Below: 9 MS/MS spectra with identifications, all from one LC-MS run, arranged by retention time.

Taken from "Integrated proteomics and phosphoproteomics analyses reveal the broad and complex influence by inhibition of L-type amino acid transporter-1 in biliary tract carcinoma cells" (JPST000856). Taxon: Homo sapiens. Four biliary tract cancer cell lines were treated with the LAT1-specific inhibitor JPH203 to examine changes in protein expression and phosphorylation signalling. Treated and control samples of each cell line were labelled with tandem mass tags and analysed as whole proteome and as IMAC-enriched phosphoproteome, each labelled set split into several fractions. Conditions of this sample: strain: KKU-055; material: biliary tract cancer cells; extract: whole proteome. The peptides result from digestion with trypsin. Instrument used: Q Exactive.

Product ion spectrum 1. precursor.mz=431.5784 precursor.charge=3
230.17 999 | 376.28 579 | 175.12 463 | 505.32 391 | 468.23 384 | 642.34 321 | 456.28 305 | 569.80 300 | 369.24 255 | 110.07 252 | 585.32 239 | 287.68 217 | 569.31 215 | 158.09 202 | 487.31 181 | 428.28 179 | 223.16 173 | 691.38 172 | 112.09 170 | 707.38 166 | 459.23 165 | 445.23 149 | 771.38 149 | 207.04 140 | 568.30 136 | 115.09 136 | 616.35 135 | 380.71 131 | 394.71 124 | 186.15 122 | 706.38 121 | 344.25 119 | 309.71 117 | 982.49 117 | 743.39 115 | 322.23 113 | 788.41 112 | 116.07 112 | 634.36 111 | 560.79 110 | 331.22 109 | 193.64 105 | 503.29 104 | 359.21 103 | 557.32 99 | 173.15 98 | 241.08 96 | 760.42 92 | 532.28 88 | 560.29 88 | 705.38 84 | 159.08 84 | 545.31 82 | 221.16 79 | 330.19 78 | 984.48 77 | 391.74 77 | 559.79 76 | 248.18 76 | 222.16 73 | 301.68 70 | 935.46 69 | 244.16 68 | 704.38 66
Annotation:
376.28 → y1
505.32 → y2
634.36 → y3
691.38 → y4
193.64 → b1^2+
301.68 → b3^2+
330.19 → b4^2+
788.41 → b5
394.71 → b5^2+
459.23 → b6^2+
487.31 → y2-H2O
244.16 → y2-H2O^2+
616.35 → y3-H2O
456.28 → b2-NH3
585.32 → b3-NH3
642.34 → b4-NH3
771.38 → b5-NH3
760.42 → a5
112.09 → Imm-R-NH3
230.17 → tag ion
Rank 1: [TMT6plex]-RSEGEEK[TMT6plex] [very strong]
Theoretical neutral mass: 1291.7138 Da
Protein's organism: Homo sapiens

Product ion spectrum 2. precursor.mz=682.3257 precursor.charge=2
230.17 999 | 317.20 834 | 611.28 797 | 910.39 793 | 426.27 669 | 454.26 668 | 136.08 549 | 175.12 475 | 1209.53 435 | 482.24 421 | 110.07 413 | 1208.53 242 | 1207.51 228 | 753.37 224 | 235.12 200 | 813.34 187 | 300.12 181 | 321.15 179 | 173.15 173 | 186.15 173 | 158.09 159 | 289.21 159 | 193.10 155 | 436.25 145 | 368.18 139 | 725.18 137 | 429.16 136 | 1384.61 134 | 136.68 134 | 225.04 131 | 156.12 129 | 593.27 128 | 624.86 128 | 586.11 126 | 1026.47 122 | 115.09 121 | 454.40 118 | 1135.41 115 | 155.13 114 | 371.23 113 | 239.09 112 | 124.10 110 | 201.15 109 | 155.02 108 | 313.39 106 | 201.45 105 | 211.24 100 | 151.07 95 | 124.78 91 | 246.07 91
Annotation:
175.12 → y1
482.24 → y4
611.28 → y5
813.34 → y7
910.39 → y8
317.20 → b1
454.26 → b2
753.37 → b5
1026.47 → b8
158.09 → y1-NH3
321.15 → y2-NH3
593.27 → y5-H2O
436.25 → b2-H2O
368.18 → b5-H2O^2+
289.21 → a1
426.27 → a2
235.12 → internal-HP
300.12 → internal-PSD
429.16 → internal-PSDE
110.07 → Imm-H
136.08 → Imm-Y
230.17 → tag ion
Rank 1: [TMT6plex]-SHPSDESGYR [very strong]
Theoretical neutral mass: 1362.6367 Da
Protein's organism: Homo sapiens

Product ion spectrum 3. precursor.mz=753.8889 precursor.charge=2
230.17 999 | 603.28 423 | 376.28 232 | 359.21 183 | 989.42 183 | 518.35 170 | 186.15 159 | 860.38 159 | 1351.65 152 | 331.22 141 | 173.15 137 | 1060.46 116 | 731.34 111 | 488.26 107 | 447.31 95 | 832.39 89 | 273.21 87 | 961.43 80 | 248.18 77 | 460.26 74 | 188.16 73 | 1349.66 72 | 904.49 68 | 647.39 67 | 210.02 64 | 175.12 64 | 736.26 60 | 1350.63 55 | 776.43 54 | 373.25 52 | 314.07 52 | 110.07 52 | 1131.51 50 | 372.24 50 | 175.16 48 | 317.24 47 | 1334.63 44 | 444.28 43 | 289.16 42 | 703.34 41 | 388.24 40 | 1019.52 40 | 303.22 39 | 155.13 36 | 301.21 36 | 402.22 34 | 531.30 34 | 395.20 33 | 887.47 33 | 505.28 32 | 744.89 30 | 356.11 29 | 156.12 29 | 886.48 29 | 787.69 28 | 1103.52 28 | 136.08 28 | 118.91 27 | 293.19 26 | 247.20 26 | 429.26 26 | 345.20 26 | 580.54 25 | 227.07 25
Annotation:
376.28 → y1
447.31 → y2
518.35 → y3
647.39 → y4
776.43 → y5
904.49 → y6
1019.52 → y7
359.21 → b1
488.26 → b2
603.28 → b3
731.34 → b4
860.38 → b5
989.42 → b6
1060.46 → b7
1131.51 → b8
886.48 → y6-H2O
887.47 → y6-NH3
331.22 → a1
460.26 → a2
703.34 → a4
832.39 → a5
961.43 → a6
744.89 → prec-H2O^2+
230.17 → tag ion
Rank 1: [TMT6plex]-EEDQEEAAK[TMT6plex] [very strong]
Theoretical neutral mass: 1505.7615 Da
Protein's organism: Homo sapiens

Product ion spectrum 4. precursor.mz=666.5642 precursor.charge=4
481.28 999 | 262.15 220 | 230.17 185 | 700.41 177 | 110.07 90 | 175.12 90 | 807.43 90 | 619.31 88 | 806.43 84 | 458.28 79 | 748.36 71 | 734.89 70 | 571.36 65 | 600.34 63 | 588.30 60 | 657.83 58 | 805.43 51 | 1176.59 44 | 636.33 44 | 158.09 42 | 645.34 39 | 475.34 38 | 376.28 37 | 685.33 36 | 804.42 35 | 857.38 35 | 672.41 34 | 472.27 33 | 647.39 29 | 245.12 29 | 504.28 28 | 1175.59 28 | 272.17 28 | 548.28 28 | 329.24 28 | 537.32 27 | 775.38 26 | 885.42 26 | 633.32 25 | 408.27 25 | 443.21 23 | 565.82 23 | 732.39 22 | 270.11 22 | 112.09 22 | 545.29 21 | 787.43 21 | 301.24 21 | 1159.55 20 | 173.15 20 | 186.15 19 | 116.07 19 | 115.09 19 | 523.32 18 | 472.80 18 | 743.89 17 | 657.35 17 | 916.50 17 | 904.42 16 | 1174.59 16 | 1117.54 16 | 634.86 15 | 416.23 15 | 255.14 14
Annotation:
175.12 → y1
548.28 → y5
619.31 → y6
748.36 → y7
885.42 → y8
443.21 → y8^2+
408.27 → b3^2+
472.80 → b4^2+
537.32 → b5^2+
565.82 → b6^2+
158.09 → y1-NH3
600.34 → b7-H3PO4^2+
734.89 → b10-H3PO4^2+
110.07 → Imm-H
112.09 → Imm-R-NH3
230.17 → tag ion
Rank 1: [TMT6plex]-K[TMT6plex]VEEEGS[Phospho]PGDPDHEASTQGR [very strong]
Theoretical neutral mass: 2662.2278 Da
Protein's organism: Homo sapiens

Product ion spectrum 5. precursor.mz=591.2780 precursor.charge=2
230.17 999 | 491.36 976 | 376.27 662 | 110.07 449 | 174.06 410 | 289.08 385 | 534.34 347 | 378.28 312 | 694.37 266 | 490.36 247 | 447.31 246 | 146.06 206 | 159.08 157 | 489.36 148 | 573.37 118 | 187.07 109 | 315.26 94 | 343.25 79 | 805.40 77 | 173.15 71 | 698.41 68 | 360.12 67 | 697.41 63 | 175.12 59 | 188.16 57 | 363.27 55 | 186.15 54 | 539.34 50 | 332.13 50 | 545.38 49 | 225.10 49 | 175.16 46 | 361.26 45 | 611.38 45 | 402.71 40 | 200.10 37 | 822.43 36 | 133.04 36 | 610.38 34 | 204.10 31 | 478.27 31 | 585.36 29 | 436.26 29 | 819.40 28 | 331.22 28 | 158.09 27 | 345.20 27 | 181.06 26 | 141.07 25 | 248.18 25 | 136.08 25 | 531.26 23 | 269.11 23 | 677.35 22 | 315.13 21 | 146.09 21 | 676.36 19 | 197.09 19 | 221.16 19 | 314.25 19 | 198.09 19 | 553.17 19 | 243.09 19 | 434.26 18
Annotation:
376.27 → y1
447.31 → y2
534.34 → y3
694.37 → y4
822.43 → y5
174.06 → b1
289.08 → b2
360.12 → b3
676.36 → y4-H2O
677.35 → y4-NH3
805.40 → y5-NH3
402.71 → y5-H2O^2+
146.06 → a1
332.13 → a3
315.13 → internal-DAQ
133.04 → Imm-C(cam)
230.17 → tag ion
Rank 1: [Acetyl]-MDAQC[Carbamidomethyl]SAK[TMT6plex] [very strong]
Theoretical neutral mass: 1180.5419 Da
Protein's organism: Homo sapiens

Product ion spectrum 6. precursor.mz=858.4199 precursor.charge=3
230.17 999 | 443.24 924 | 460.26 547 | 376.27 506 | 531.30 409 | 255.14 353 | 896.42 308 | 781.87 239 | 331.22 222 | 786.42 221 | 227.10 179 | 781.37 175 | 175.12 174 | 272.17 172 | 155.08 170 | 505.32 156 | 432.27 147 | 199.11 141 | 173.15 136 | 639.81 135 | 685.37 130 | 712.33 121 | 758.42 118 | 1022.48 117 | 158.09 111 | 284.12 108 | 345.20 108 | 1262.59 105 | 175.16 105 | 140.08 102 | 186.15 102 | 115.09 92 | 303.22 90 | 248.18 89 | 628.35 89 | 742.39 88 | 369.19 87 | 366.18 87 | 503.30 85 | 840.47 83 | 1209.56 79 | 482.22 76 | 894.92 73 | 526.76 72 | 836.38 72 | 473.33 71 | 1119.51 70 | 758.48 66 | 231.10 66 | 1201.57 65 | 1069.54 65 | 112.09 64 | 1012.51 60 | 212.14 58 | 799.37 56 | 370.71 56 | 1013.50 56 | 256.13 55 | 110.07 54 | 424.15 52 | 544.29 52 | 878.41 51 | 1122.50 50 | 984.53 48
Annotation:
175.12 → y1
272.17 → y2
443.24 → y4
712.33 → y7
799.37 → y8
896.42 → y9
526.76 → y10^2+
639.81 → y12^2+
781.37 → y15^2+
331.22 → b1
460.26 → b2
531.30 → b3
628.35 → b4
685.37 → b5
786.42 → b6
1012.51 → b8
1069.54 → b9
158.09 → y1-NH3
255.14 → y2-NH3
369.19 → y3-NH3
878.41 → y9-H2O
303.22 → a1
432.27 → a2
503.30 → a3
758.42 → a6
155.08 → internal-PG
199.11 → internal-TP
227.10 → internal-PE
256.13 → internal-PGT
284.12 → internal-PEG
482.22 → internal-PGTPE
112.09 → Imm-R-NH3
230.17 → tag ion
781.87 → y15^2+ isotope
Rank 1: [TMT6plex]-TEAPGTPEGPEPERPSPGDGNPR [very strong]
Theoretical neutral mass: 2572.2357 Da
Protein's organism: Homo sapiens

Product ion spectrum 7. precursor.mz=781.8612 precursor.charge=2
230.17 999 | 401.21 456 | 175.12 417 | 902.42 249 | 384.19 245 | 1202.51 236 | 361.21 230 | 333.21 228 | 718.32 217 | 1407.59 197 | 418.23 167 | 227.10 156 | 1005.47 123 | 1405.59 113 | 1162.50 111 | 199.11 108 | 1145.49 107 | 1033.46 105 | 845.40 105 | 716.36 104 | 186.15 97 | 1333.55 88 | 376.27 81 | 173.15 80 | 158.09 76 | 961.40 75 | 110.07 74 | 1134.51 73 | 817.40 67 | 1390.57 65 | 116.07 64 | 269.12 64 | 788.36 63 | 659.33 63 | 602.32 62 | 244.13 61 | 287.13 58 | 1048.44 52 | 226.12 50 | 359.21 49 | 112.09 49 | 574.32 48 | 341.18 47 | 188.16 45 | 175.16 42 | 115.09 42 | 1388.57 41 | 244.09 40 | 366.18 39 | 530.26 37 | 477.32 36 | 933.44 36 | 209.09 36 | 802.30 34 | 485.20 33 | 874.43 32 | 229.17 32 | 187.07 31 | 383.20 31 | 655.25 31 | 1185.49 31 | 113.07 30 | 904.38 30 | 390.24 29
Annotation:
175.12 → y1
401.21 → y3
530.26 → y4
718.32 → y6
904.38 → y8
961.40 → y9
1048.44 → y10
1145.49 → y11
1202.51 → y12
361.21 → b1
418.23 → b2
602.32 → b4
659.33 → b5
716.36 → b6
845.40 → b7
902.42 → b8
1033.46 → b9
1162.50 → b10
158.09 → y1-NH3
287.13 → y2-NH3
383.20 → y3-H2O
384.19 → y3-NH3
1185.49 → y12-NH3
333.21 → a1
390.24 → a2
574.32 → a4
817.40 → a7
874.43 → a8
1005.47 → a9
1134.51 → a10
187.07 → internal-GE
199.11 → internal-EP-CO
209.09 → internal-EP-H2O
227.10 → internal-EP
244.09 → internal-GGE
485.20 → internal-PSGGEG
112.09 → Imm-R-NH3
230.17 → tag ion
Rank 1: [TMT6plex]-MGPSGGEGMEPER [very strong]
Theoretical neutral mass: 1561.7068 Da
Protein's organism: Homo sapiens

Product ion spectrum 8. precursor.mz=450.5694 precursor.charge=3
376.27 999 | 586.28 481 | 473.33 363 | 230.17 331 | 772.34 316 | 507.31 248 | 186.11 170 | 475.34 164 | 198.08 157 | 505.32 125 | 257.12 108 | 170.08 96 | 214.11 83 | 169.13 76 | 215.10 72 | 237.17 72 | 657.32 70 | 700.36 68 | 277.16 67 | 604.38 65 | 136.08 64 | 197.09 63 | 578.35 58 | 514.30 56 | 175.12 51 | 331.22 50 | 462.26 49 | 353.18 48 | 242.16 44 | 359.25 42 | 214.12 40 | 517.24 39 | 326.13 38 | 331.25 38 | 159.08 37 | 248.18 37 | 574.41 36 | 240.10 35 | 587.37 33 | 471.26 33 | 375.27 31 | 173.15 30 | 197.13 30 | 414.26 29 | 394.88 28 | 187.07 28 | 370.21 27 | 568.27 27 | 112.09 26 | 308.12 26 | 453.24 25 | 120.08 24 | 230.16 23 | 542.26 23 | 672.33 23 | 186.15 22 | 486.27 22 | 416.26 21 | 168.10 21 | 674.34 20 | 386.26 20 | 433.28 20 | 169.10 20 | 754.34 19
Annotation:
175.12 → y1
416.26 → y3
331.22 → b1
462.26 → b2
772.34 → y6-NH3
112.09 → Imm-R-NH3
230.17 → tag ion
Rank 1: [TMT6plex]-TMVEEDLQR [strong]
Theoretical neutral mass: 1348.6860 Da
Protein's organism: Homo sapiens

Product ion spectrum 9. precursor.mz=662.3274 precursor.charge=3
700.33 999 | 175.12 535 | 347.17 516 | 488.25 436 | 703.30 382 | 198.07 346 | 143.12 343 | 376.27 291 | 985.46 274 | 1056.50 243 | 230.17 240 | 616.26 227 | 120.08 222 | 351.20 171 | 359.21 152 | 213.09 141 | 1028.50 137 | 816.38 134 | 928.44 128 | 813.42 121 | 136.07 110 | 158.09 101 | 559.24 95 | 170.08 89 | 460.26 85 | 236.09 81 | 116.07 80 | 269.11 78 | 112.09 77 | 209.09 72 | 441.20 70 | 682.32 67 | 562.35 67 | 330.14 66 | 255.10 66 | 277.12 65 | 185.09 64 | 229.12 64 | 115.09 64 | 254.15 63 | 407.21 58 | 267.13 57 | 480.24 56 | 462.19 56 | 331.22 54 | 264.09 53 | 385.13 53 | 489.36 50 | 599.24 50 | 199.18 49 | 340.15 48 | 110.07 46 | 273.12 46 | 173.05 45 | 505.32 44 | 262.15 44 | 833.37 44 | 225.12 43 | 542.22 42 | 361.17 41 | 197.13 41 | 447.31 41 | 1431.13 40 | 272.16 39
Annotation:
175.12 → y1
347.17 → y3
462.19 → y4
559.24 → y5
616.26 → y6
703.30 → y7
816.38 → y8
359.21 → b1
488.25 → b2
700.33 → b4
813.42 → b5
928.44 → b6
985.46 → b7
1056.50 → b8
158.09 → y1-NH3
273.12 → y2-NH3
330.14 → y3-NH3
542.22 → y5-NH3
599.24 → y6-NH3
682.32 → b4-H2O
331.22 → a1
460.26 → a2
1028.50 → a8
173.05 → internal-DG
185.09 → internal-PD-CO
213.09 → internal-PD
229.12 → internal-DL
385.13 → internal-PDGD
441.20 → internal-PDLD
112.09 → Imm-R-NH3
230.17 → tag ion
Rank 1: [TMT6plex]-EEPDLDGALLSGPDGDR [very strong]
Theoretical neutral mass: 1983.9588 Da
Protein's organism: Homo sapiens